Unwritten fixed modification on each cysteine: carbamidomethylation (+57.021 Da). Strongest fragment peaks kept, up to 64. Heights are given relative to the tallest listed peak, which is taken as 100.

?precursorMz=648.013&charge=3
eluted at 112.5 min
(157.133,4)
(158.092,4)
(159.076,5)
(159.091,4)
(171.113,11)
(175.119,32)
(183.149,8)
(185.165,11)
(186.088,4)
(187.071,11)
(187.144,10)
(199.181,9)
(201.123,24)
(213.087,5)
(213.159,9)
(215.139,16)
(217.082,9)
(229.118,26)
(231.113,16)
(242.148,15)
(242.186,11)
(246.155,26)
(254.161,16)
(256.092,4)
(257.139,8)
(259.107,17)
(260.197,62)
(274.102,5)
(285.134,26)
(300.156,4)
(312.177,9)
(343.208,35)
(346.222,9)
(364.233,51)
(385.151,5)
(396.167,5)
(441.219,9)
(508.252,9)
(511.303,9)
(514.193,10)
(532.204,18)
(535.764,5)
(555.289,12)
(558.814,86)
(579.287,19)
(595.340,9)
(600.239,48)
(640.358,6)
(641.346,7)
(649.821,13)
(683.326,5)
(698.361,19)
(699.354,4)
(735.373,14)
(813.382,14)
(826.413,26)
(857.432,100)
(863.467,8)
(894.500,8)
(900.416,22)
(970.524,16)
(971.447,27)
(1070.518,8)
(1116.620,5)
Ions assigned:
y2 260.197
y7 863.467
y9 1116.620
y9²⁺ 558.814
b3 364.233
b4 511.303
b7 826.413
y2-H2O 242.186
b3-H2O 346.222
a2 199.181
PRPML internal 595.340
Peptide candidates:
* LIHFEADPRPMLFDLK (confidence 90%)
Modified residues: none; Theoretical neutral mass: 1941.0182 Da; Matched intensity: 27%; Bond coverage: 5 of 15; Protein: Sulfatase family protein (SPO3593, Q5LMH0); Precursor neutral mass: 1941.017 Da

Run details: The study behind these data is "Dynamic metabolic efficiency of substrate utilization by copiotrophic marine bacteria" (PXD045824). Species in the dataset: Alteromonas macleodii and Ruegeria pomeroyi DSS-3. Experimental condition: strain: DSS-3; material: cells; medium: acetate. Cleaved with trypsin. Which instrument? Orbitrap Fusion.